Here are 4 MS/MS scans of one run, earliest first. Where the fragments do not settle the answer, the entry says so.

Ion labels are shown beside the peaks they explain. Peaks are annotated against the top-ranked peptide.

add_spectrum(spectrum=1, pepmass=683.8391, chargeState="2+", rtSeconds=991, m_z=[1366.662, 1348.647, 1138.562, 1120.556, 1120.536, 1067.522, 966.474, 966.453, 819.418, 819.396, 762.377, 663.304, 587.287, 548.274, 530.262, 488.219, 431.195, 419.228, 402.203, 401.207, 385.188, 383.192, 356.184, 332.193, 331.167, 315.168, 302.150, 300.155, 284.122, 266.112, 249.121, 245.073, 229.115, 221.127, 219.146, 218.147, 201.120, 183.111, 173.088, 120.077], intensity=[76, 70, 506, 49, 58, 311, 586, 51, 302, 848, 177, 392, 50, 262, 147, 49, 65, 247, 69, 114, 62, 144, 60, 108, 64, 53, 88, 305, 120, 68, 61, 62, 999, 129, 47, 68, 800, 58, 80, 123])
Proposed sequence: no reliable match
Measured neutral mass: 1365.664 Da

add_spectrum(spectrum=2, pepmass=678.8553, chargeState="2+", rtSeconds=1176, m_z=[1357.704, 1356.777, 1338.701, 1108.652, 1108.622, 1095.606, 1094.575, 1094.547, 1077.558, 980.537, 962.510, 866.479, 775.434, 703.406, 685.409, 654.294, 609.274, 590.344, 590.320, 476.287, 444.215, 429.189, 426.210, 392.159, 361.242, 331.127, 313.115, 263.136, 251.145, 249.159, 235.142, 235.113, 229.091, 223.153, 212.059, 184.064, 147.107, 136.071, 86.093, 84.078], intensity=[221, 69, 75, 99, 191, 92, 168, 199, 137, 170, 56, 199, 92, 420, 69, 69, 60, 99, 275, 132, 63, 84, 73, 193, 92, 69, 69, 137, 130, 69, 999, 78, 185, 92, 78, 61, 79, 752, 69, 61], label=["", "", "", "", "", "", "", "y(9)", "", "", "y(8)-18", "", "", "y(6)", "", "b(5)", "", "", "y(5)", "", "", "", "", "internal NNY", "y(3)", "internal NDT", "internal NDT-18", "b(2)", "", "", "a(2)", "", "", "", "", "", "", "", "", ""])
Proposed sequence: YVNNYLNDTLK
Confidence: very likely, 90%
Monoisotopic mass: 1355.6721 Da
Explained intensity: 41%
Measured neutral mass: 1355.696 Da
Order not shown by the fragments: Y1-V2, N3-Y5, N7-D8, T9-K11

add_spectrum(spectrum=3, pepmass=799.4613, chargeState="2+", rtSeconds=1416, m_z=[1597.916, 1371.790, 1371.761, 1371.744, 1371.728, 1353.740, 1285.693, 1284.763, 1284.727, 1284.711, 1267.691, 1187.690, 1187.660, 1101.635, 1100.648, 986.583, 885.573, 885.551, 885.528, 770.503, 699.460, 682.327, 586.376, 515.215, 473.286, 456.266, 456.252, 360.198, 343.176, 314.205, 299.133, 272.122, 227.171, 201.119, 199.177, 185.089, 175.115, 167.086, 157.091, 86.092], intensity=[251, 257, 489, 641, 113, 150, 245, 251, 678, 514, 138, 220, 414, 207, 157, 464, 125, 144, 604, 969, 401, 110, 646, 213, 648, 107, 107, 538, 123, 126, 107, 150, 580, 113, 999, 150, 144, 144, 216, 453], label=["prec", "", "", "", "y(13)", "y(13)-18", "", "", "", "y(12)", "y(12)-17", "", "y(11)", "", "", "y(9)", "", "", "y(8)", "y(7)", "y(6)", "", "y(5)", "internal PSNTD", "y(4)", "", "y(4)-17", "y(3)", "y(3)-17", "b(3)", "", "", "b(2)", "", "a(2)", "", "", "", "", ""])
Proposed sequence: LISPSNTDALILGQR
Confidence: near certain, 99%
Monoisotopic mass: 1596.8835 Da
Explained intensity: 61%
Measured neutral mass: 1596.908 Da
Order not shown by the fragments: S5-N6, G13-R15

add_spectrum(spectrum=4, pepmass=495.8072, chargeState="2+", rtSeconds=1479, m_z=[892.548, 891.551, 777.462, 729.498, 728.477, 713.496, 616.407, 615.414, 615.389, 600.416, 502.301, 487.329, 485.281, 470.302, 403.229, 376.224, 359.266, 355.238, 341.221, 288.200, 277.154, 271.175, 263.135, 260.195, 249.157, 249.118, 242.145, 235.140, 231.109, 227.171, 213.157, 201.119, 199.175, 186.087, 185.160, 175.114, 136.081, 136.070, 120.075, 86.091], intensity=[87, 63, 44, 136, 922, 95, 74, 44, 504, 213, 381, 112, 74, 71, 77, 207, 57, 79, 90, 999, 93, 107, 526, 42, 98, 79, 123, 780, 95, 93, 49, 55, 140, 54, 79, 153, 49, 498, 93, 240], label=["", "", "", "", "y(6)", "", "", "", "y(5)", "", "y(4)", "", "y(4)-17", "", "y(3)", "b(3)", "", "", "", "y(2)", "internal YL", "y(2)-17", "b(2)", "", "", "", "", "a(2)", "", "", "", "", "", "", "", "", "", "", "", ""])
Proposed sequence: VYLIVDLR
Confidence: very likely, 90%
Monoisotopic mass: 989.5910 Da
Explained intensity: 60%
Measured neutral mass: 989.600 Da
Order not shown by the fragments: V1-Y2, L7-R8

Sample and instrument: The sample under study is from Schistosoma haematobium. Sample conditions: run type: fraction series; strain: Egyptian strain; extract: OFFGEL fraction, trypsin digest; fraction: 10. Proteins were proteolysed with trypsin. Recorded on TripleTOF 5600.